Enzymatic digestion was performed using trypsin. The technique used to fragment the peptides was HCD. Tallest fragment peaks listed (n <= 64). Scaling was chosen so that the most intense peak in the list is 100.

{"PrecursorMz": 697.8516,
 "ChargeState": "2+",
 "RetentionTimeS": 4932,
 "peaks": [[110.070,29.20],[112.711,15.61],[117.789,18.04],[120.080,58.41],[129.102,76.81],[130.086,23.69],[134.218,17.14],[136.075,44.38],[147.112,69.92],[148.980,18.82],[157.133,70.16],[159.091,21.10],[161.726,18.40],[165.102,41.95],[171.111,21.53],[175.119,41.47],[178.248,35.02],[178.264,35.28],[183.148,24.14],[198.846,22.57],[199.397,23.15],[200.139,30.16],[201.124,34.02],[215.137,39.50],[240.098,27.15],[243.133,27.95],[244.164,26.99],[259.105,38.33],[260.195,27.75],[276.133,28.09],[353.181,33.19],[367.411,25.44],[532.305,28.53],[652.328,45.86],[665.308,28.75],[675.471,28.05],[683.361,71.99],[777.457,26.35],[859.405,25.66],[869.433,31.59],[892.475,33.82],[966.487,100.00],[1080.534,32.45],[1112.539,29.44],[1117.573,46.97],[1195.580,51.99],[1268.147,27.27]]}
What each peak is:
159.091	imm(W)
175.119	y1
200.139	b2
683.361	y5
869.433	y6
966.487	y7
1080.534	y8
1195.580	y9
Assignment: AKDNPWPQWPR, probability 99%
Calculated monoisotopic mass: 1393.6891 Da
Error: -0.3 ppm
Matched intensity: 23%
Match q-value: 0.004
Neutral mass: 1393.689 Da
Residues whose order the peaks leave open: A1-K2, P7-P10